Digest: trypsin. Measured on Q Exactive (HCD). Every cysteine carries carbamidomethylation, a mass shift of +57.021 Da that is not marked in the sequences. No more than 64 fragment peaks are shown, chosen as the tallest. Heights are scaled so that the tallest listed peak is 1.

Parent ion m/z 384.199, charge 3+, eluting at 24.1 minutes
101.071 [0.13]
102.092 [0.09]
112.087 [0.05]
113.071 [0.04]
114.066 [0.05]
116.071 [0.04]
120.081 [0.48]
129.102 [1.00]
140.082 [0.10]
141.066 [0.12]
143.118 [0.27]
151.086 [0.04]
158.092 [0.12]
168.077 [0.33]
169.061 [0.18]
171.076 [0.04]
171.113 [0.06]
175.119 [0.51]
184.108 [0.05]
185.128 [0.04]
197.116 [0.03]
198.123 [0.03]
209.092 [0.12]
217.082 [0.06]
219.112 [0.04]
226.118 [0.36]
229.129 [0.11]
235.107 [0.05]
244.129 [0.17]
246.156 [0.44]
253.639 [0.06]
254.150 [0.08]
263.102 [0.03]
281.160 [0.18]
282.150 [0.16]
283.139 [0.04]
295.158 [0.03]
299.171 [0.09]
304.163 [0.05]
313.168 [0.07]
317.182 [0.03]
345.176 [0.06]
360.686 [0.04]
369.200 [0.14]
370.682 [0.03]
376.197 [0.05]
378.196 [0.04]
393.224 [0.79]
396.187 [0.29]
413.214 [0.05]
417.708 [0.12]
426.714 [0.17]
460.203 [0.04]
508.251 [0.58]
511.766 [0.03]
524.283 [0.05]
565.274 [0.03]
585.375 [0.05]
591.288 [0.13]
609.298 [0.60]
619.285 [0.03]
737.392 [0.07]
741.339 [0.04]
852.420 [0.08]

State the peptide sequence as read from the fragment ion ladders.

Precursor: m/z 384.199; charge: 3+; neutral mass: 1149.575 Da.

y ladder, read from the C-terminal end, beginning with water plus a proton (19.018):
y1 175.119: +156.101 = R
y2 246.156: +71.037 = A
y3 393.224: +147.068 = F
y4 508.251: +115.027 = D
y5 609.298: +101.047 = T
y6 737.392: +128.094 = K
y7 852.420: +115.028 = D
From the last y ion to the whole peptide (MH+): 298.16 = a gap that this step does not resolve

That gives {298.16}DKTDFAR; these steps do not settle the rest.

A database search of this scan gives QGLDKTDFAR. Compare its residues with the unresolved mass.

QGL weighs 298.164, for the gap of 298.16.
Peptide mass: 1149.578 Da (calculated).

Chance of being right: 99%
Interpreted peaks: y1+ = 175.119, y2+ = 246.156, y3+ = 393.224, y3++ = 197.116, y4+ = 508.251, y5+ = 609.298, y6+ = 737.392, y6++ = 369.200, y7+ = 852.420, y7++ = 426.714, y9++ = 511.766, b3+ = 299.171, y2-NH3+ = 229.129, y3-NH3+ = 376.197, y5-H2O+ = 591.288, y6-NH3++ = 360.686, y7-H2O++ = 417.708, b2-H2O+ = 168.077, b2-NH3+ = 169.061, b3-H2O+ = 281.160, b4-H2O+ = 396.187, b5-H2O+ = 524.283, b6-H2O++ = 313.168, b7-NH3+ = 741.339, b7-H2O++ = 370.682, a1+ = 101.071, a2+ = 158.092, p-H2O+++ = 378.196, int GL-CO = 143.118, int GL = 171.113, int TD = 217.082, int FA = 219.112, int DF-CO = 235.107, int DK = 244.129, int DF = 263.102, int DKT = 345.176, int DKTD = 460.203, immonium R-NH3 = 112.087, immonium F = 120.081